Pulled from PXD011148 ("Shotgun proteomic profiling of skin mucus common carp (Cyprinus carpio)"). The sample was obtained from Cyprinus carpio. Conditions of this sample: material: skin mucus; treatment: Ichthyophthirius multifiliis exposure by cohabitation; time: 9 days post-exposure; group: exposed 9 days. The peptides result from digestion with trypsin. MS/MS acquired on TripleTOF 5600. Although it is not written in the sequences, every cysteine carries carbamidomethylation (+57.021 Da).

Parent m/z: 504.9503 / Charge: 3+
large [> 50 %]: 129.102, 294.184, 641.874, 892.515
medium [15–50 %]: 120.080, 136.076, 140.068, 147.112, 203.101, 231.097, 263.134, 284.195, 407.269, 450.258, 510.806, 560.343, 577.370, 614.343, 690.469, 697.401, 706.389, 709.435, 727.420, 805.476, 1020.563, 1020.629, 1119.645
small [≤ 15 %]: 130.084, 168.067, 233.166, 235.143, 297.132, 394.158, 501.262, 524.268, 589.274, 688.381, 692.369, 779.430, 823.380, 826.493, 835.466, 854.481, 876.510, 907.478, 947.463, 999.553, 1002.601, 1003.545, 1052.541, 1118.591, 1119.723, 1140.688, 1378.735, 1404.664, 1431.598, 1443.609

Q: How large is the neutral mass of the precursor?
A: The neutral mass is 1511.829 Da, from (m/z − 1.00728) × 3.

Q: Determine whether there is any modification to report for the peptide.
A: No, nothing to report.

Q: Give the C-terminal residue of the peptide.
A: K (lysine).

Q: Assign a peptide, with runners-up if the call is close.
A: TEYVKSDIGLLFK
Match confidence: near certain

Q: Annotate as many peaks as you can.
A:
* 120.080 = imm F
* 129.102 = y1-H2O
* 130.084 = y1-NH3
* 136.076 = imm Y
* 147.112 = y1
* 203.101 = a2
* 231.097 = b2
* 284.195 = internal IGL
* 294.184 = y2
* 394.158 = b3
* 407.269 = y3
* 510.806 = y9++
* 560.343 = y10++
* 577.370 = y5
* 641.874 = y11++
* 697.401 = y12-H2O++
* 706.389 = y12++
* 805.476 = y7
* 823.380 = b7
* 892.515 = y8
* 1002.601 = y9-H2O
* 1020.629 = y9

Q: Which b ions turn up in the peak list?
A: b2, b3 and b7.

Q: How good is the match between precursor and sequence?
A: The error is +3.6 ppm, given a calculated m/z of 504.9485.

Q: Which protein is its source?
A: protein-glutamine gamma-glutamyltransferase (A0A8C2APA4), residues 156 to 168 (shared; other genes: 20).